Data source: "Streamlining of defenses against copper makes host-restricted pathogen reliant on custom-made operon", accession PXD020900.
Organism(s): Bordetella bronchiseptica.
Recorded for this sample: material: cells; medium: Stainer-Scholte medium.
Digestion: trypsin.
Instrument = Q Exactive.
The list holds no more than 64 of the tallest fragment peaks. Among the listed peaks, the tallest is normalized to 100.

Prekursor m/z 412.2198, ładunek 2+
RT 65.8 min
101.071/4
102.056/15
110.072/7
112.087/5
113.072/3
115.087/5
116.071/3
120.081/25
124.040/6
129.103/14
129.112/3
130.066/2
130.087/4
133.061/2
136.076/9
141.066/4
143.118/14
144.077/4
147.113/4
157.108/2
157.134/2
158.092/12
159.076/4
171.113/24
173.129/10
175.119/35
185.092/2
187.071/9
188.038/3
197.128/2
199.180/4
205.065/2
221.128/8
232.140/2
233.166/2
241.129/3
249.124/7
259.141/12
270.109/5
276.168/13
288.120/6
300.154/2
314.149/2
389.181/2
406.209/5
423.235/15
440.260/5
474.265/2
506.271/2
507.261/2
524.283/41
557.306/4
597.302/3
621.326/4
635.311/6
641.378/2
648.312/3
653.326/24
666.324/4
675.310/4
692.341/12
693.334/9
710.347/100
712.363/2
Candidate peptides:
* LGETFTR (0.99)
Mods: none | Molecular formula: C36H58N10O12 | Monoisotopic mass: 822.4236 Da | Explained intensity: 73% | Backbone bonds with an ion: 6 of 6 | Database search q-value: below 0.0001 | Protein match: Pyruvate kinase (pyk, A0ABR4RAY0) | Position in protein: 353-359 | Taxon: Bordetella bronchiseptica
Explained peaks: 175.119 y1; 276.168 y2; 423.235 y3; 524.283 y4; 653.326 y5; 710.347 y6; 171.113 b2; 300.154 b3; 157.108 y1-H2O; 158.092 y1-NH3; 259.141 y2-NH3; 406.209 y3-NH3; 506.271 y4-H2O; 507.261 y4-NH3; 635.311 y5-H2O; 692.341 y6-H2O; 143.118 a2; 159.076 internal GE-CO; 187.071 internal GE; 221.128 internal TF-CO; 249.124 internal TF; 270.109 internal GET-H2O; 288.120 internal GET; 102.056 E immonium; 112.087 R-NH3 immonium; 120.081 F immonium